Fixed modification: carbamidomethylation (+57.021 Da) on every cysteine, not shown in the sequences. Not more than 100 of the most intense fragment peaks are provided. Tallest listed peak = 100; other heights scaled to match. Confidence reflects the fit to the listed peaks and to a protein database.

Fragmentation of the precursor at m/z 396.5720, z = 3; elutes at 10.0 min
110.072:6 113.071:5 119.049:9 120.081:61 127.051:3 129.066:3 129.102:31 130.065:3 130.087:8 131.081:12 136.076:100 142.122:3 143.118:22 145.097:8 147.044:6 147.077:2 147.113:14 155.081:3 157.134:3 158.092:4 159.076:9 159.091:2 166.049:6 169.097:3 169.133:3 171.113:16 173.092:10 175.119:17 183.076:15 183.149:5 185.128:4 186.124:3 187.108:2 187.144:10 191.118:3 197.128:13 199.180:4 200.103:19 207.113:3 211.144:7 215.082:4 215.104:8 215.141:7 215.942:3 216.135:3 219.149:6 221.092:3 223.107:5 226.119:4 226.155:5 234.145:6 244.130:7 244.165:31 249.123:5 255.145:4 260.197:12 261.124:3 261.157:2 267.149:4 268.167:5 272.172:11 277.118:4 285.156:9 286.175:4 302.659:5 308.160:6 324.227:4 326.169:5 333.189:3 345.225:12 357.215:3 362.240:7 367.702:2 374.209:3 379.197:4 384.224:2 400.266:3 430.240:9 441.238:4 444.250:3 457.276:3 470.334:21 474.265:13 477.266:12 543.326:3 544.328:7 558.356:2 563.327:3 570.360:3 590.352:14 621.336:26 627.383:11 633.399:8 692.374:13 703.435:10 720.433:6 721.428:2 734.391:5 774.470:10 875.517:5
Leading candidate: AQITAIIDKSK
Match confidence: 45%
Lower-ranked matches: AQITALIDKSK - 45%
Leucine and isoleucine cannot be told apart here.
Neutral mass: 1186.694 Da
Peak assignments (top candidate): y1 = 147.113; y2 = 234.145; y3 = 362.240; y4 = 477.266; y5 = 590.352; y6 = 703.435; y7 = 774.470; y8 = 875.517; b2 = 200.103; y1-H2O = 129.102; y1-NH3 = 130.087; y2-H2O = 216.135; b2-NH3 = 183.076

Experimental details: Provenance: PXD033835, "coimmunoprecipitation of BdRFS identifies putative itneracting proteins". The sample is from Brachypodium distachyon. The protein sample was treated with trypsin for digestion. Instrument: Q Exactive HF, HCD.